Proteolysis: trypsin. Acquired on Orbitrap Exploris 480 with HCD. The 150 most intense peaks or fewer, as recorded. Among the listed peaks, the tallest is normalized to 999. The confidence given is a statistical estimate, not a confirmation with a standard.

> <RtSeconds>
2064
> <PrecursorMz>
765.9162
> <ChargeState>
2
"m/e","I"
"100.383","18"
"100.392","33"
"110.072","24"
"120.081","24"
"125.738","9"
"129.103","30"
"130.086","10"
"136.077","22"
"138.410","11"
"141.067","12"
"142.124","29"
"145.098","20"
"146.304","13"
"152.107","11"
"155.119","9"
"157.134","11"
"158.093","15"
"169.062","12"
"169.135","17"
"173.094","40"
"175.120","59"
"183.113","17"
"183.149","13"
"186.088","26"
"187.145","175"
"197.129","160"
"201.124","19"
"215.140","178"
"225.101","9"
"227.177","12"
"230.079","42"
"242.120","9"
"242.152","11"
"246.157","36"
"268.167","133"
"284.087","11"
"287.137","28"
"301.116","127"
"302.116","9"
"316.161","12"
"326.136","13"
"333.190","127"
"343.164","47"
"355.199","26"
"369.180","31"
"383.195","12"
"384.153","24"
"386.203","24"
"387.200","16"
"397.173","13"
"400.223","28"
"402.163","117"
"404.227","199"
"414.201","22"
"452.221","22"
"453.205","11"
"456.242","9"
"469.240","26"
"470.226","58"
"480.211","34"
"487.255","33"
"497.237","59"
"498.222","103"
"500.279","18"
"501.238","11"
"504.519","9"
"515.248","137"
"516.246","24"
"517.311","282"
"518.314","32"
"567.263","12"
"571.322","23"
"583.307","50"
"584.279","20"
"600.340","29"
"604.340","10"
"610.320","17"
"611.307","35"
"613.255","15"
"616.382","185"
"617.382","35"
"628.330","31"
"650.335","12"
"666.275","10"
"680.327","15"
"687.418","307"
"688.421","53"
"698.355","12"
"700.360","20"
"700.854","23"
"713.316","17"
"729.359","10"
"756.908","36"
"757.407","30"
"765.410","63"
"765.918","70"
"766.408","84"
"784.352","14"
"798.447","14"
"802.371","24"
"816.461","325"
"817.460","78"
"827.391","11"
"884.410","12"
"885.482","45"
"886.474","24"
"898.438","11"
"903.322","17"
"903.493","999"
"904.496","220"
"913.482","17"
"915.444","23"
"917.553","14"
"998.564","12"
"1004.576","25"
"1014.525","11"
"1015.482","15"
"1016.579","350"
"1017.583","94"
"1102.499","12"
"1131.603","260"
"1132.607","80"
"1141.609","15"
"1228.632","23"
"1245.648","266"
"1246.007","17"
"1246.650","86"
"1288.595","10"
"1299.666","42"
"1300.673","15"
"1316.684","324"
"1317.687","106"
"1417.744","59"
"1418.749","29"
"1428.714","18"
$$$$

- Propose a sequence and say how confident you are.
  #1 ITANDLSEAVLASAR (0.99)

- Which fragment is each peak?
  903.493 = y9; 1016.579 = y10; 816.461 = y8; 1316.684 = y13; 687.418 = y7; 517.311 = y5; 1245.648 = y12; 1131.603 = y11; 904.496 = y9 isotope; 404.227 = y4; 616.382 = y6; 215.140 = b2; 187.145 = a2; 197.129 = b2-H2O; 515.248 = b5; 268.167 = b3-H2O; 301.116 = internal-AND; 333.190 = y3; 402.163 = internal-TAND; 1317.687 = y13 isotope; 498.222 = b5-NH3; 1017.583 = y10 isotope; 1246.650 = y12 isotope; 1132.607 = y11 isotope; 817.460 = y8 isotope; 765.918 = prec++; 1417.744 = y14; 497.237 = b5-H2O; 175.120 = y1; 688.421 = y7 isotope; 343.164 = internal-NDL; 885.482 = y9-H2O; 230.079 = internal-ND; 1299.666 = y13-NH3; 173.094 = internal-TA; 756.908 = prec-H2O++; 246.157 = y2; 617.382 = y6 isotope; 611.307 = b6-NH3; 487.255 = a5; 518.314 = y5 isotope; 628.330 = b6; 757.407 = prec-H2O++ isotope; 600.340 = a6; 1418.749 = y14 isotope; 287.137 = internal-TAN; 400.223 = b4; 186.088 = internal-AN; 886.474 = y9-NH3; 915.444 = b9; 1228.632 = y12-NH3; 700.854 = y14-NH3++; 414.201 = internal-ANDL; 145.098 = internal-TA-CO; 700.360 = y14-H2O++; 201.124 = internal-LS; 183.113 = internal-LS-H2O; 610.320 = b6-H2O; 387.200 = y4-NH3; 1300.673 = y13-NH3 isotope; 158.093 = y1-NH3; 798.447 = y8-H2O; 650.335 = y13-NH3++; 383.195 = b4-NH3; 316.161 = y3-NH3; 998.564 = y10-H2O; 302.116 = internal-AND isotope

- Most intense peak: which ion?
  Identity of m/z 903.493: y9 - the last 9 residues (SEAVLASAR), charge 1+.

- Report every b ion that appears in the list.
  b2, b4, b5, b6 and b9.

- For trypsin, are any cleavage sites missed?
  Missed cleavages: none.